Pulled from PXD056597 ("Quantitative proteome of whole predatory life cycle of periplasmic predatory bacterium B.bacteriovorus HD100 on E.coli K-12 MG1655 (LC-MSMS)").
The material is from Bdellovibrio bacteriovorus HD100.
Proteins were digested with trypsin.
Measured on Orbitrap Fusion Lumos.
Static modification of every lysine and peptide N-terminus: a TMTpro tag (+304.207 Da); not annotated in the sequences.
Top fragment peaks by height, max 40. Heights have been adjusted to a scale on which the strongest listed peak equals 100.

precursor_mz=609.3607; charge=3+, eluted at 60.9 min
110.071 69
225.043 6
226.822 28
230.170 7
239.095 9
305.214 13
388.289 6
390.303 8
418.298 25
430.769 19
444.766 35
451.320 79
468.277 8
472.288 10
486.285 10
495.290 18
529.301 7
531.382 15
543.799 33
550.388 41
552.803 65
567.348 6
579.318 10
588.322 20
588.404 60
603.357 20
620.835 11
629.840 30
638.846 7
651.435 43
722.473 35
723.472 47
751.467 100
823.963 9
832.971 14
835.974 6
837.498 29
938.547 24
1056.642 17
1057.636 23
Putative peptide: LLGYHTDATVK
Estimated confidence: 0.99
Elemental formula: C71[13C]14H138N16[15N]4O23
Calculated mass: 1825.0595 Da
Mass error: +0.4 ppm
Bonds covered: 10 of 10
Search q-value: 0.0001
Source protein: Putative DNA alkylation repair enzyme (Bd1342, Q6MNB7)
Position in protein: 262-272
Precursor neutral mass: 1825.060 Da
Fragment ions:
110.071 69 immonium H
225.043 6 unassigned
226.822 28 unassigned
230.170 7 unassigned
239.095 9 unassigned
305.214 13 whole tag
388.289 6 unassigned
390.303 8 a1
418.298 25 b1
430.769 19 unassigned
444.766 35 b5++
451.320 79 y1
468.277 8 unassigned
472.288 10 unassigned
486.285 10 b6-H2O++
495.290 18 b6++
529.301 7 y7-H2O++
531.382 15 b2
543.799 33 b7-H2O++
550.388 41 y2
552.803 65 b7++
567.348 6 unassigned
579.318 10 b8-H2O++
588.322 20 b8++
588.404 60 b3
603.357 20 precursor-H2O+++
620.835 11 unassigned
629.840 30 b9-H2O++
638.846 7 b9++
651.435 43 y3
722.473 35 y4
723.472 47 a4
751.467 100 b4
823.963 9 unassigned
832.971 14 unassigned
835.974 6 unassigned
837.498 29 y5
938.547 24 y6
1056.642 17 unassigned
1057.636 23 unassigned